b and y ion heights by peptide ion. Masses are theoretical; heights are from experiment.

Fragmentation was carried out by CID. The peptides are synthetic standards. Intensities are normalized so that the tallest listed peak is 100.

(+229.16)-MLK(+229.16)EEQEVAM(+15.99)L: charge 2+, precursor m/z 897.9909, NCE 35
545.323 4 b5++
609.352 6 b6++
673.873 24 b7++
723.407 69 b8++
758.926 100 b9++
831.553 4 b3
832.444 65 b10++
960.595 4 b4
1089.638 6 b5
1217.696 4 b6
1346.739 4 b7
1445.807 6 b8
1516.844 4 b9

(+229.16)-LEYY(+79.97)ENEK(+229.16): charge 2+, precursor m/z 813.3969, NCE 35
343.254 55 b1
376.276 67 y1
472.297 100 b2
505.318 25 y2
577.752 1 y6++
619.361 54 y3
635.360 29 b3
642.273 2 y7++
748.404 22 y4
878.390 20 b4
991.434 28 y5
1007.432 39 b5
1121.475 25 b6
1154.497 82 y6
1250.518 52 b7

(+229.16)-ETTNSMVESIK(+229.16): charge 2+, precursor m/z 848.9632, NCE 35
359.213 32 b1
376.276 75 y1
460.260 20 b2
489.360 26 y2
561.308 14 b3
576.392 100 y3
675.351 31 b4
705.434 66 y4
762.383 36 b5
804.503 47 y5
893.424 47 b6
935.543 31 y6
992.492 57 b7
1022.575 32 y7
1121.535 78 b8
1136.618 27 y8
1208.567 30 b9
1237.666 25 y9
1321.651 26 b10
1338.714 51 y10

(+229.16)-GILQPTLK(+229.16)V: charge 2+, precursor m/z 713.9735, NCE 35
287.192 10 b1
400.276 26 b2
475.344 14 y2
513.360 34 b3
514.339 6 y7++
588.428 7 y3
641.418 94 b4
655.434 60 b8++
689.476 5 y4
786.529 100 y5
839.519 4 b6
914.587 17 y6
952.603 7 b7
1027.671 26 y7
1140.755 3 y8

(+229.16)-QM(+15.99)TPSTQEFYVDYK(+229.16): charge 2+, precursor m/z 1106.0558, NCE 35
358.229 9 b1
376.276 10 y1
505.264 6 b2
539.339 100 y2
606.312 12 b3
654.366 24 y3
753.434 14 y4
754.877 3 y10++
790.397 3 b5
803.404 3 y11++
891.444 3 b6
916.498 16 y5
1019.503 6 b7
1063.566 21 y6
1148.546 10 b8
1192.609 9 y7
1295.614 8 b9
1320.667 5 y8
1421.715 7 y9
1458.677 7 b10
1508.747 3 y10
1557.746 11 b11
1605.800 47 y11
1672.773 47 b12
1706.848 9 y12
1835.836 4 b13
1853.883 5 y13

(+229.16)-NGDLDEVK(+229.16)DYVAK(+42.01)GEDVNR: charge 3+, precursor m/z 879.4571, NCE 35
289.162 1 y2
344.213 3 b1
388.230 19 y3
401.235 2 b2
430.217 1 y7++
503.257 11 y4
515.270 3 y9++
516.262 36 b3
629.346 3 b4
632.300 1 y5
665.374 12 b8++
689.321 16 y6
722.888 100 b9++
744.373 52 b5
804.419 29 b10++
832.944 7 y12++
853.954 32 b11++
859.427 17 y7
873.415 2 b6
882.478 2 y13++
889.472 11 b12++
930.464 21 y8
946.999 72 y14++
972.484 6 b7
974.525 29 b13++
1003.036 3 b14++
1004.513 7 y15++
1029.532 9 y9
1061.055 52 y16++
1067.557 17 b15++
1118.568 3 y17++
1125.071 69 b16++
1147.079 10 y18++
1174.605 8 b17++
1192.596 44 y10
1231.626 26 b18++
1307.623 9 y11
1329.741 2 b8
1444.768 2 b9

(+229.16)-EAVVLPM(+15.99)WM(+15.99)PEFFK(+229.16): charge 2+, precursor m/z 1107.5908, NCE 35
359.213 6 b1
376.276 3 y1
430.250 15 b2
523.344 3 y2
529.318 34 b3
628.387 58 b4
670.413 6 y3
737.359 2 y9++
741.471 95 b5
793.901 1 y10++
838.524 2 b6
896.508 26 y5
985.559 2 b7
1043.543 100 y6
1171.638 4 b8
1229.623 4 y7
1318.674 6 b9
1376.658 1 y8
1473.711 51 y9
1544.769 2 b11
1586.795 11 y10
1685.863 5 y11
1784.932 1 y12
1838.906 1 b13

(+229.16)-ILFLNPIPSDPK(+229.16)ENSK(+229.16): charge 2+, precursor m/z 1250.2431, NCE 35
376.276 3 y1
456.338 6 b2
577.351 2 y3
603.407 12 b3
681.885 1 y8++
706.393 2 y4
716.491 17 b4
730.411 3 y9++
830.534 35 b5
835.480 4 y11++
892.501 4 y12++
927.586 9 b6
949.043 2 y13++
1022.578 3 y14++
1040.671 37 b7
1062.609 2 b15++
1063.651 2 y5
1079.120 5 y15++
1137.723 1 b8
1160.704 100 y6
1224.755 4 b9
1275.731 3 y7
1339.782 52 b10
1362.763 2 y8
1459.816 56 y9
1572.900 3 y10
1669.953 34 y11
1783.995 12 y12
1794.093 1 b12
1897.079 5 y13
1923.135 2 b13

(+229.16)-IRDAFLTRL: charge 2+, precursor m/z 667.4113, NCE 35
288.203 1 y2
343.254 5 b1
360.724 1 y6++
389.251 3 y3
416.748 2 b5++
473.290 4 b6++
496.288 4 y8++
499.355 15 b2
502.335 4 y4
523.813 9 b7++
601.864 73 b8++
614.382 89 b3
649.403 18 y5
685.419 3 b4
720.440 100 y6
832.488 4 b5
835.467 24 y7
945.572 7 b6
991.568 2 y8
1046.620 8 b7

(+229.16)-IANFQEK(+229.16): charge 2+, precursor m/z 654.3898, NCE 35
343.254 52 b1
376.276 49 y1
414.291 32 b2
483.266 1 y6++
505.318 27 y2
528.334 36 b3
633.377 26 y3
675.403 21 b4
780.445 32 y4
803.461 21 b5
894.488 46 y5
932.504 36 b6
965.525 100 y6